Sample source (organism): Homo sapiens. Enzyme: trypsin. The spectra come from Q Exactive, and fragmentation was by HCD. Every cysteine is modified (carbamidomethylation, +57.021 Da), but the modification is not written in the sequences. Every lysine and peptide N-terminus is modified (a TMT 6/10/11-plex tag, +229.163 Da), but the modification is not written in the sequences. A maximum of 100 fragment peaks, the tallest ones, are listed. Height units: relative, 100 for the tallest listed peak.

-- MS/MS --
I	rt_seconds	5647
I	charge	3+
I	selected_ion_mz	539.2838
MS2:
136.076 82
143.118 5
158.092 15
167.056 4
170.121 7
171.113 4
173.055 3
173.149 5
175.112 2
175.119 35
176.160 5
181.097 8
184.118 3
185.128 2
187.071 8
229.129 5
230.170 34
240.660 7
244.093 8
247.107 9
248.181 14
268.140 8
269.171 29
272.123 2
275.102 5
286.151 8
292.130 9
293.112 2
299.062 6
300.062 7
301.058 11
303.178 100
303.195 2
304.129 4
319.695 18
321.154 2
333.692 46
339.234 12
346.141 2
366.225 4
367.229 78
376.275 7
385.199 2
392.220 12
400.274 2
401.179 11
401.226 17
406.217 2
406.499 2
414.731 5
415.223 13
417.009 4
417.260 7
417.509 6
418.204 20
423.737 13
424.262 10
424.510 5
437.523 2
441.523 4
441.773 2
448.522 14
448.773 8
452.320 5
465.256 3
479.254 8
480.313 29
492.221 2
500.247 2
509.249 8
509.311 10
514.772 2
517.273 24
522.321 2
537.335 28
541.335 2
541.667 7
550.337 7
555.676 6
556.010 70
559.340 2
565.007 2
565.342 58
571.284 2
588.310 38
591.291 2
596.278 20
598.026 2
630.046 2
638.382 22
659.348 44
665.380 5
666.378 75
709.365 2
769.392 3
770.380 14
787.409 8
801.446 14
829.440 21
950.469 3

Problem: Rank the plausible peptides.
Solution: HLGEYQAAVDGAR
Confidence in the match: 99%

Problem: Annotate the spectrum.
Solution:
m/z 175.119: y1 +R
m/z 303.178: y3 +GA
m/z 418.204: y4 +D
m/z 517.273: y5 +V
m/z 588.310: y6 +A
m/z 659.348: y7 +A
m/z 787.409: y8 +Q
m/z 950.469: y9 +Y
m/z 367.229: b1 +H
m/z 184.118: b1²⁺
m/z 480.313: b2 +L
m/z 240.660: b2²⁺
m/z 537.335: b3 +G
m/z 269.171: b3²⁺
m/z 666.378: b4 +E
m/z 333.692: b4²⁺
m/z 829.440: b5 +Y
m/z 415.223: b5²⁺
m/z 479.254: b6²⁺ +Q
m/z 514.772: b7²⁺ +A
m/z 158.092: y1-NH3
m/z 229.129: y2-NH3
m/z 286.151: y3-NH3
m/z 401.179: y4-NH3
m/z 500.247: y5-NH3
m/z 571.284: y6-NH3
m/z 769.392: y8-H2O
m/z 770.380: y8-NH3
m/z 385.199: y8-H2O²⁺
m/z 406.217: b5-H2O²⁺
m/z 339.234: a1
m/z 452.320: a2
m/z 638.382: a4
m/z 801.446: a5
m/z 143.118: int LG-CO
m/z 171.113: int LG
m/z 173.055: int DG
m/z 187.071: int GE
m/z 244.093: int DGA
m/z 272.123: int VDG
m/z 275.102: int EY-H2O
m/z 292.130: int YQ
m/z 293.112: int EY
m/z 136.076: immonium Y
m/z 230.170: cleaved tag

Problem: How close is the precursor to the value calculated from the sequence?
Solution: Theoretical m/z 539.2845; mass error -1.3 ppm.